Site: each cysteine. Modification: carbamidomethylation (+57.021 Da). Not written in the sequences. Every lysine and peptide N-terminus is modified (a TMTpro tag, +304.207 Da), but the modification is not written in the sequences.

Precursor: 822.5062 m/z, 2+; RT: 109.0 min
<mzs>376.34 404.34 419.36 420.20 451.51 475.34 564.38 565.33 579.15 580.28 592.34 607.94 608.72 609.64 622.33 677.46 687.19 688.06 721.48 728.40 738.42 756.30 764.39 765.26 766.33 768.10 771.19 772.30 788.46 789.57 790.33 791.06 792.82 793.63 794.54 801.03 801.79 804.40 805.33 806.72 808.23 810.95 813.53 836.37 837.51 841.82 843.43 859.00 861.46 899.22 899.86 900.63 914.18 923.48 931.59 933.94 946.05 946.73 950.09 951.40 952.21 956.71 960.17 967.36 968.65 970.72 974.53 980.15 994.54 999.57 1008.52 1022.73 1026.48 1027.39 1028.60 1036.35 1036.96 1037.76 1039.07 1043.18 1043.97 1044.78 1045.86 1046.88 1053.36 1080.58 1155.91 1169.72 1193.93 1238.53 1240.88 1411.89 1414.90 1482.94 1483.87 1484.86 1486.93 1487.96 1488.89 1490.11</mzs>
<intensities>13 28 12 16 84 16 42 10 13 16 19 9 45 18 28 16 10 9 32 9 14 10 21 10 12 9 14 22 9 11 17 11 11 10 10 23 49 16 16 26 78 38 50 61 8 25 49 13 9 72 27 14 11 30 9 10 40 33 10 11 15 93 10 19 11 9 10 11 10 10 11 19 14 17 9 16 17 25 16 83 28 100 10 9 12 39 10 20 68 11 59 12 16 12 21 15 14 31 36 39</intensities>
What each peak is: 451.51 -> y1 +K | 564.38 -> y2 +L | 677.46 -> y3 +L | 808.23 -> y4 +M | 923.48 -> y5 +D | 1022.73 -> y6 +V | 1169.72 -> y7 +F | 1240.88 -> y8 +A | 404.34 -> b1 +V | 475.34 -> b2 +A | 622.33 -> b3 +F | 721.48 -> b4 +V | 836.37 -> b5 +D | 967.36 -> b6 +M | 1080.58 -> b7 +L | 376.34 -> a1 | 813.53 -> precursor-18(2+) | 565.33 -> y2 M+1 | 837.51 -> b5 M+1
Possible peptides:
1) VAFVDMLLK [99%]
PTMs: only the fixed ones | Calculated mass: 1642.9977 Da | Explained intensity: 28% | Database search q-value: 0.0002 | Species: Homo sapiens | Neutral mass: 1642.998 Da

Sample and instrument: The biological source of the sample is Homo sapiens. The study maps ERK-dependent protein and phosphosite changes in KRAS mutant pancreatic cancer cell lines treated with the selective ERK1/2 inhibitor SCH772984 or DMSO for 1 and 24 h. Each cell line forms one TMTpro 16-plex set (quadruplicates per condition and time), fractionated by high-pH reversed phase and analysed for global proteome and Fe-NTA/TiO2-enriched phosphoproteome. Sample conditions: material: cultured cells; health: pancreatic ductal adenocarcinoma (KRAS mutant); extract: total peptides (global proteome); multiplexed conditions: SCH772984 1 uM vs vehicle (DMSO), 1 h and 24 h; fraction: 8. Enzyme used for proteolysis: trypsin. How were the spectra acquired? On Orbitrap Fusion Lumos, using CID. Low-resolution MS/MS; allow 0.5 m/z on fragment masses.